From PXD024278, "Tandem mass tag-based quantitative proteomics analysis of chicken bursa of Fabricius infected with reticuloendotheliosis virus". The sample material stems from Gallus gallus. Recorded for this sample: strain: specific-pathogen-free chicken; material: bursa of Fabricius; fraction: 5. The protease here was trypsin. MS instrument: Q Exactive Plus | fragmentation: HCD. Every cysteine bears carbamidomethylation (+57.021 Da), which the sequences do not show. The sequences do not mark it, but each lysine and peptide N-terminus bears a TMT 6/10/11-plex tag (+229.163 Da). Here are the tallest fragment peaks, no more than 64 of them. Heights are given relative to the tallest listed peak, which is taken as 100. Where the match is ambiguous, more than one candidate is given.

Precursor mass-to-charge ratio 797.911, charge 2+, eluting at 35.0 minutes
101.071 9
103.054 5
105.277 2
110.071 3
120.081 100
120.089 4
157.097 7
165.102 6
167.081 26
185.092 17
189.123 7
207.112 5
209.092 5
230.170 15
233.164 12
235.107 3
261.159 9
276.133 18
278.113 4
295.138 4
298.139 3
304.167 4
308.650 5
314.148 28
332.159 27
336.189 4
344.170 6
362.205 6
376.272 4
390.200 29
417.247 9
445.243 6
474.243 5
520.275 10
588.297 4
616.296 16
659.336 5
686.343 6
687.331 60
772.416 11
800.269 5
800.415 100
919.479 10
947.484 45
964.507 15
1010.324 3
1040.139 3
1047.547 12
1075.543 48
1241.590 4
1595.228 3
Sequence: CPEALFQPSFLG
Confidence in the match: tentative, 50%
Alternative assignments: CPEAIFQPSFLG - tentative, 50%
I/L variants: identical fragment masses.
Fragment assignments under the best match: 189.123 y2, 336.189 y3, 520.275 y5, 390.200 b1, 616.296 b3, 687.331 b4, 800.415 b5, 947.484 b6, 1075.543 b7, 362.205 a1, 588.297 a3, 659.336 a4, 772.416 a5, 1047.547 a7, 157.097 internal-PS-28, 167.081 internal-PS-18, 185.092 internal-PS, 207.112 internal-SF-28, 233.164 internal-LF-28, 235.107 internal-SF, 261.159 internal-LF, 276.133 internal-FQ, 298.139 internal-PEA, 314.148 internal-PSF-18, 332.159 internal-PSF, 445.243 internal-PSFL, 101.071 immonium Q, 120.081 immonium F, 230.170 tag ion